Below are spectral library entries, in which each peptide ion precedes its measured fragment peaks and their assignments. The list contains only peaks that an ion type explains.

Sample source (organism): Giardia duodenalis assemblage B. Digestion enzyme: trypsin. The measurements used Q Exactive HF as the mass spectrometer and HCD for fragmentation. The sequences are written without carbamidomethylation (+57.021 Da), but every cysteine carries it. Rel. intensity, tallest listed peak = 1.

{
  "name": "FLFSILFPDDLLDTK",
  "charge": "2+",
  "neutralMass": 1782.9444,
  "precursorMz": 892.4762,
  "mz_array": [129.10, 130.09, 147.11, 201.12, 227.18, 233.16, 235.11, 248.16, 261.16, 296.20, 314.21, 328.11, 330.18, 348.19, 363.19, 374.24, 408.23, 441.20, 461.27, 476.28, 477.25, 495.26, 554.28, 580.35, 589.36, 590.33, 608.34, 669.31, 703.42, 704.38, 898.44, 916.46, 1045.51, 1063.53, 1176.61, 1289.69, 1376.72, 1523.79],
  "intensity_array": [0.23, 0.06, 0.10, 0.11, 0.06, 0.61, 0.14, 0.18, 0.69, 0.08, 0.10, 0.08, 0.53, 0.21, 0.14, 0.07, 0.16, 0.12, 0.10, 0.16, 0.36, 0.21, 0.11, 0.11, 0.14, 0.23, 0.07, 0.26, 0.05, 0.13, 0.09, 1.00, 0.10, 0.74, 0.59, 0.11, 0.14, 0.08],
  "label": ["y1-H2O", "y1-NH3", "y1", "int SI", "int IL", "a2", "int FS", "y2", "b2", "int SIL-H2O", "int SIL", "int PDD", "int LFS-H2O", "int LFS", "y3", "int ILF", "b3", "int PDDL", "int LFSI", "y4", "b4-H2O", "b4", "int PDDLL", "a5", "y5", "b5-H2O", "b5", "int PDDLLD", "b6-H2O", "y6", "y8-H2O", "y8", "y9-H2O", "y9", "y10", "y11", "y12", "y13"]
}
Confidence: confident

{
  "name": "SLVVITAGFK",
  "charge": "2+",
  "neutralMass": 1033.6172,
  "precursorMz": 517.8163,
  "mz_array": [72.08, 74.06, 84.08, 86.10, 120.08, 129.10, 130.09, 145.10, 147.11, 171.15, 173.09, 173.13, 183.11, 185.16, 187.14, 197.13, 199.14, 201.12, 213.16, 215.14, 230.11, 294.18, 300.19, 351.20, 399.26, 422.24, 523.29, 636.37, 735.44, 834.51],
  "intensity_array": [0.43, 0.04, 0.10, 1.00, 0.30, 0.17, 0.07, 0.03, 0.14, 0.16, 0.03, 0.96, 0.03, 0.07, 0.03, 0.02, 0.11, 0.76, 0.06, 0.06, 0.02, 0.04, 0.16, 0.09, 0.02, 0.09, 0.16, 0.29, 0.32, 0.23],
  "label": ["imm V", "imm T", "imm K-NH3", "imm L/I", "imm F", "y1-H2O", "y1-NH3", "int TA-CO", "y1", "int VV-CO", "int TA", "a2", "b2-H2O", "int LV-CO", "int IT-CO", "int IT-H2O", "int VV", "b2", "int LV", "int IT", "int TAG", "y2", "b3", "y3", "b4", "y4", "y5", "y6", "y7", "y8"]
}
Confidence: confident

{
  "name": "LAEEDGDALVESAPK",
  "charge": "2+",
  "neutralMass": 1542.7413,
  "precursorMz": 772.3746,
  "mz_array": [129.10, 130.09, 147.11, 157.13, 173.09, 185.13, 201.09, 226.15, 231.10, 241.08, 244.17, 259.09, 288.08, 314.17, 315.20, 330.13, 402.23, 443.21, 531.28, 630.35, 712.28, 730.28, 743.43, 814.47, 929.49, 986.51, 1101.54, 1212.56, 1230.58, 1359.63, 1430.66],
  "intensity_array": [0.40, 0.16, 0.34, 0.62, 0.11, 1.00, 0.32, 0.16, 0.12, 0.21, 0.69, 0.19, 0.08, 0.32, 0.15, 0.09, 0.31, 0.09, 0.45, 0.50, 0.09, 0.08, 0.27, 0.31, 0.11, 0.50, 0.58, 0.09, 0.38, 0.22, 0.08],
  "label": ["y1-H2O", "y1-NH3", "y1", "a2", "int AE-CO", "b2", "int AE", "y2-H2O", "int EE-CO", "int EE-H2O", "y2", "int EE", "int DGD", "b3", "y3", "int AEE", "y4", "b4", "y5", "y6", "b7-H2O", "b7", "y7", "y8", "y9", "y10", "y11", "y12-H2O", "y12", "y13", "y14"]
}
Confidence: confident

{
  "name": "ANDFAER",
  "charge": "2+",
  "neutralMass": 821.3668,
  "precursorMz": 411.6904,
  "mz_array": [84.05, 87.06, 88.04, 102.06, 112.09, 120.08, 158.09, 169.06, 175.12, 186.09, 284.09, 287.13, 301.11, 304.16, 358.17, 375.20, 522.27, 637.29, 734.31],
  "intensity_array": [0.10, 0.12, 0.17, 0.07, 0.07, 0.42, 0.25, 0.48, 0.99, 0.49, 0.19, 0.06, 0.17, 0.28, 0.08, 1.00, 0.56, 0.51, 0.08],
  "label": ["imm E-H2O", "imm N", "imm D", "imm E", "imm R-NH3", "imm F", "a2", "b2-NH3", "y1", "b2", "b3-NH3", "y2-NH3", "b3", "y2", "y3-NH3", "y3", "y4", "y5", "y6-NH3"]
}
Confidence: confident